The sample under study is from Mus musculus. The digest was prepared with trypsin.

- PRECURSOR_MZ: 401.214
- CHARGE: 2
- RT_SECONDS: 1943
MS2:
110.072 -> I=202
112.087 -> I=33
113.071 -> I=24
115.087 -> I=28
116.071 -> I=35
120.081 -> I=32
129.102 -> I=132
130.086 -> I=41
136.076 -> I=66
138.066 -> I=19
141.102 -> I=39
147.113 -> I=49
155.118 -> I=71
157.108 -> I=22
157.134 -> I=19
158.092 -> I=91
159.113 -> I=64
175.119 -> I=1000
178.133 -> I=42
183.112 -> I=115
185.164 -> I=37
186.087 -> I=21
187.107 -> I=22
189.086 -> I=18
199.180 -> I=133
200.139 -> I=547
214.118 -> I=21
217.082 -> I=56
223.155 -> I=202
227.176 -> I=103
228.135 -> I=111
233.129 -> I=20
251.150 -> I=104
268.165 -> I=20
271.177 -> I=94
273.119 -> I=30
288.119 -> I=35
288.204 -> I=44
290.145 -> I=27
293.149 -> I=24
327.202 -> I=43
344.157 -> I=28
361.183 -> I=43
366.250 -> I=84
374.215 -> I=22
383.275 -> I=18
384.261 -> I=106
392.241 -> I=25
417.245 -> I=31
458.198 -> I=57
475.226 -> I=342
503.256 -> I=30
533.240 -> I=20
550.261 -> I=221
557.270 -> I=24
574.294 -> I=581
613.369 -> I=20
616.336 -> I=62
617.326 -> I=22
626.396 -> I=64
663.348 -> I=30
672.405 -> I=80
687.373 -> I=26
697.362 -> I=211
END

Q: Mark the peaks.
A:
m/z 112.09: R-NH3 immonium
m/z 157.11: y1-H2O
m/z 158.09: y1-NH3
m/z 175.12: y1
m/z 186.09: NA internal
m/z 200.14: a2
m/z 214.12: VN internal
m/z 228.14: b2
m/z 273.12: y2-NH3
m/z 290.15: y2
m/z 327.20: b3
m/z 344.16: y3-NH3
m/z 361.18: y3
m/z 458.20: y4-NH3
m/z 475.23: y4
m/z 557.27: y5-NH3
m/z 574.29: y5
m/z 687.37: y6

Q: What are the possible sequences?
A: NLVNADR (0.99)